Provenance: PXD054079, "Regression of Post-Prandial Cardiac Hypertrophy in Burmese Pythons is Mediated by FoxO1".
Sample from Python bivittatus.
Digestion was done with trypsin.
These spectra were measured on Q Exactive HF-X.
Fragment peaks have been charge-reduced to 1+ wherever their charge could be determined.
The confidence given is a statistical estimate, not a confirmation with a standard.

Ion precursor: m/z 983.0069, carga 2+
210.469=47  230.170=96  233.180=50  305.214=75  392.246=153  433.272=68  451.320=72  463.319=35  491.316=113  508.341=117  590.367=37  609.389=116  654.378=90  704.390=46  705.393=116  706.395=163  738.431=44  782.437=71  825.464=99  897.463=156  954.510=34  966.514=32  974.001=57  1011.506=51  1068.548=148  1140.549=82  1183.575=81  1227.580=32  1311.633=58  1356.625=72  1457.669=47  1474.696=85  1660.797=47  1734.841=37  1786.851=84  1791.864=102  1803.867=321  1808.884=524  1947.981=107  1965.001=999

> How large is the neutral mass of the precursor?
M = (m/z − 1.00728) × 2 = 1963.999 Da.

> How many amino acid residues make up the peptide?
The peptide is 12 residues long.

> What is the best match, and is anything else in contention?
{"(+304.21)-SVYQDNESETGK(+304.21)": "very high"}

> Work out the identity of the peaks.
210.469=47 [n/a]  230.170=96 [n/a]  233.180=50 [n/a]  305.214=75 [cleaved tag]  392.246=153 [b1]  433.272=68 [n/a]  451.320=72 [y1]  463.319=35 [a2]  491.316=113 [b2]  508.341=117 [y2]  590.367=37 [n/a]  609.389=116 [y3]  654.378=90 [b3]  704.390=46 [n/a]  705.393=116 [n/a]  706.395=163 [n/a]  738.431=44 [y4]  782.437=71 [b4]  825.464=99 [y5]  897.463=156 [b5]  954.510=34 [y6]  966.514=32 [n/a]  974.001=57 [p-H2O++]  1011.506=51 [b6]  1068.548=148 [y7]  1140.549=82 [b7]  1183.575=81 [y8]  1227.580=32 [b8]  1311.633=58 [y9]  1356.625=72 [b9]  1457.669=47 [b10]  1474.696=85 [y10]  1660.797=47 [n/a]  1734.841=37 [n/a]  1786.851=84 [n/a]  1791.864=102 [n/a]  1803.867=321 [n/a]  1808.884=524 [n/a]  1947.981=107 [n/a]  1965.001=999 [p]

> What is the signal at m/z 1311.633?
Ion y9 is the peak at m/z 1311.633: the last 9 residues (QDNESETGK), charge 1+.

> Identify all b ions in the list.
b1, b2, b3, b4, b5, b6, b7, b8, b9 and b10.